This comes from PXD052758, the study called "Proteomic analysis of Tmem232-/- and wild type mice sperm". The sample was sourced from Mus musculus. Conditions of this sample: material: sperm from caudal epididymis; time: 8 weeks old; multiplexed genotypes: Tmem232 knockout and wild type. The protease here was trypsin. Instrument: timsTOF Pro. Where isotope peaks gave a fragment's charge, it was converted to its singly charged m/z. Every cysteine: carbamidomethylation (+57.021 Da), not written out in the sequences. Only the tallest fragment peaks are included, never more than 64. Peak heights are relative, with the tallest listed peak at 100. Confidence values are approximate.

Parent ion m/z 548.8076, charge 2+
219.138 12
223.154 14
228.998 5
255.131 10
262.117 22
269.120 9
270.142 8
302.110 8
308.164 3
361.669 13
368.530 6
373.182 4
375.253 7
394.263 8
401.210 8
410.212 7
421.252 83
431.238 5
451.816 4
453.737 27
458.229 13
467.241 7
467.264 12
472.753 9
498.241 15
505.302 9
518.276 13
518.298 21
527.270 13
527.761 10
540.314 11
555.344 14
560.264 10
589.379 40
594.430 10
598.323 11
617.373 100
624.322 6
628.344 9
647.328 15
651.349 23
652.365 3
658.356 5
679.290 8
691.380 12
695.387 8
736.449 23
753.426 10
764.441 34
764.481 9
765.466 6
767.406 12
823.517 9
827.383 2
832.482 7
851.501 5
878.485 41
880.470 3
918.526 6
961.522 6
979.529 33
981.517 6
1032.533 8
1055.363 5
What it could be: {"HLGLPVFNTV": "98%"}
Elemental formula: C52H81N13O13; Calculated mass: 1095.6077 Da; Backbone bonds with an ion: 5 of 9; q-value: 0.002; Source protein: Succinate--CoA ligase [ADP/GDP-forming] subunit alpha, mitochondrial (Suclg1, Q9WUM5); Protein's organism: Mus musculus; Specificity: one end was not made by the enzyme; Stretches of unproven order: H1-L4, P5-V6
Labelled peaks: a2 223.154, b4 421.252, b8-NH3(2+) 431.238, a6 589.379, b6 617.373, y6-H2O 658.356, a7 736.449, b7 764.441, b8 878.485, b9-H2O 961.522, b9 979.529